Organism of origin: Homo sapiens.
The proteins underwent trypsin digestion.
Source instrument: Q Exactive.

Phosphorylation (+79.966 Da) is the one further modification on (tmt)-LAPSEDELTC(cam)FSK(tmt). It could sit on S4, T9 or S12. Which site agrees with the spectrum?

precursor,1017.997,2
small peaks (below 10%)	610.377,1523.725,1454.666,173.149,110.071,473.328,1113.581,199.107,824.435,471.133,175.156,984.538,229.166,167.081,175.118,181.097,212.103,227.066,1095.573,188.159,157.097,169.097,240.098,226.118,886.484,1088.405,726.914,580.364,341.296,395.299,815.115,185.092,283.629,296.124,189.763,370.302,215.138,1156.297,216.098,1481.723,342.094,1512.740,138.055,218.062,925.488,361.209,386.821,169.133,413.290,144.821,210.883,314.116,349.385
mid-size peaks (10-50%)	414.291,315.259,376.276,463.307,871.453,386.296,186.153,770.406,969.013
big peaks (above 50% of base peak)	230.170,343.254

Position of the modification: S4. Written out: (tmt)-LAPS(ph)EDELTC(cam)FSK(tmt). Putting the modification on S4 matches y5 at 871.453, y6 at 984.538 and y7 at 1113.581; putting it on T9 does not. S4 fits y2 at 463.307, y4 at 770.406 and y5 at 871.453; the alternative, S12, fails to.

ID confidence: near certain, 99%
Peak labels: 376.28 is y1 | 463.31 is y2 | 610.38 is y3 | 770.41 is y4 | 871.45 is y5 | 984.54 is y6 | 1113.58 is y7 | 343.25 is b1 | 414.29 is b2 | 1095.57 is y7-H2O | 1523.73 is y11-H3PO4 | 580.36 is b4-H3PO4 | 824.44 is b6-H3PO4 | 315.26 is a1 | 386.30 is a2 | 969.01 is parent-H3PO4++ | 169.10 is AP internal | 215.14 is LT internal | 230.17 is whole tag